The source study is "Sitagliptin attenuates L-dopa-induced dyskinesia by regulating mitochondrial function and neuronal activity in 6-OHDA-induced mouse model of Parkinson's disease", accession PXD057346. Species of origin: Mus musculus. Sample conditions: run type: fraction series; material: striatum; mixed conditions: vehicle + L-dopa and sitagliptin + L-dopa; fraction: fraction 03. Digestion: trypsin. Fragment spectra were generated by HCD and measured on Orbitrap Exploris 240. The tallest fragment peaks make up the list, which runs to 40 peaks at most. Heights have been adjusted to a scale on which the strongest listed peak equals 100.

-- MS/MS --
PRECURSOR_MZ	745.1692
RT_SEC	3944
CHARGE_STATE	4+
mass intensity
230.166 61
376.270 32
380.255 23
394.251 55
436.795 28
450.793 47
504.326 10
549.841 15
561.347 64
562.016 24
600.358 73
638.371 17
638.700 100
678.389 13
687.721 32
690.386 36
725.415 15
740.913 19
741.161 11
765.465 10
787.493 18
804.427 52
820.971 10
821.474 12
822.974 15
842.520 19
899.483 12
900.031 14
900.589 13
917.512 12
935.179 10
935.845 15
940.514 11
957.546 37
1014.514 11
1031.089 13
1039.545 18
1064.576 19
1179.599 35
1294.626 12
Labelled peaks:
y(1): 376.270
y(2): 504.326
y(3): 561.347
y(4): 690.386
y(5): 804.427
y(6): 917.512
y(7): 1064.576
y(8): 1179.599
y(9): 1294.626
y(14)++: 1039.545
b(3): 787.493
b(3)++: 394.251
b(4)++: 450.793
b(6)++: 549.841
b(9)++: 842.520
b(9)+++: 562.016
b(10)++: 900.031
b(10)+++: 600.358
b(11)++: 957.546
b(11)+++: 638.700
b(12)+++: 687.721
b(13)+++: 725.415
prec-NH3++++: 740.913
internal-PTLK(tmt)DN(deam): 899.483
tag ion: 230.166
prec-NH3++++ 13C: 741.161
Peptide call: (tmt)-AK(tmt)ELPTLK(tmt)DN(deam)DFINEGQK(tmt)
Chance of being right: 98%
Mods: a TMT 6/10/11-plex tag on the N-terminus, a TMT 6/10/11-plex tag on K2, a TMT 6/10/11-plex tag on K8, deamidation on N10 and a TMT 6/10/11-plex tag on K18; Error: -15.6 ppm; From protein: Phosphatidylinositol 5-phosphate 4-kinase type-2 alpha (Pip4k2a, O70172); Measured neutral mass: 2976.648 Da; Order not fixed by the main ion series: A1-E3, P5-T6, L7-D9